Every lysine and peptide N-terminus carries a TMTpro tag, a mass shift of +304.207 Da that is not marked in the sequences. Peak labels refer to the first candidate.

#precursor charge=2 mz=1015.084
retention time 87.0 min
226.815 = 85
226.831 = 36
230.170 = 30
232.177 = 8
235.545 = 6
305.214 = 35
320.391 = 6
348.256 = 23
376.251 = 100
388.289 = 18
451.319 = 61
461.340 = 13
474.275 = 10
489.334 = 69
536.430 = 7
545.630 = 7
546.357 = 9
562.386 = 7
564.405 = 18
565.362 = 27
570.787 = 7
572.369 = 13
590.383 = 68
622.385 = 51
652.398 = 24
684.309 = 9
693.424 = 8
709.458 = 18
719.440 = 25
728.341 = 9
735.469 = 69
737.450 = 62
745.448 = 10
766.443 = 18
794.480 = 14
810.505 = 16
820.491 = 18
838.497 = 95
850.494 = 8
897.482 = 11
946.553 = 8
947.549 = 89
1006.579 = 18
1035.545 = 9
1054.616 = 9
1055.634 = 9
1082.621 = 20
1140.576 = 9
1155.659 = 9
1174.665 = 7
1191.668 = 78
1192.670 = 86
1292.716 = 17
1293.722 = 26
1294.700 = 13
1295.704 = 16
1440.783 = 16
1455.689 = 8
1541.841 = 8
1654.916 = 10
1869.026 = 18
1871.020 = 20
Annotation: 451.319 y1 +K, 565.362 y2 +N, 622.385 y3 +G, 735.469 y4 +L, 850.494 y5 +D, 947.549 y6 +P, 474.275 y6 2+, 1191.668 y8 +PF, 1292.716 y9 +T, 376.251 b1 +A, 489.334 b2 +L, 590.383 b3 +T, 737.450 b4 +F, 838.497 b5 +T, 1082.621 b7 +PF, 1294.700 b9 +PD, 572.369 b3-H2O, 719.440 b4-H2O, 820.491 b5-H2O, 348.256 a1, 461.340 a2, 562.386 a3, 709.458 a4, 810.505 a5, 1006.579 prec-NH3 2+, 305.214 tag ion, 1192.670 y8 isotope, 1293.722 y9 isotope, 1295.704 b9 isotope
Interpretation: ALTFTPFPDLGNK
ID confidence: firm
Alternatives: none in contention
Elemental formula: C83[13C]14H151N17[15N]4O25 | Share of listed intensity explained: 71% | Cleavages seen: 11 of 12 | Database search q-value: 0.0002 | Source protein: Thioredoxin domain-containing protein (Bd2764, Q6MJL1) | Protein positions: 2-14 | Taxon: Bdellovibrio bacteriovorus | Order not shown by the fragments: P6-F7

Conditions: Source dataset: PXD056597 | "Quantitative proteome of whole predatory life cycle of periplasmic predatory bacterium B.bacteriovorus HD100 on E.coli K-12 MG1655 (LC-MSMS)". Biological source: Bdellovibrio bacteriovorus HD100. Recorded for this sample: strain: HD100 and K-12 MG1655; material: cell pellet; genotype: wild type; medium: Ca/HEPES buffer. enzyme=trypsin. Spectrometer: Orbitrap Fusion Lumos.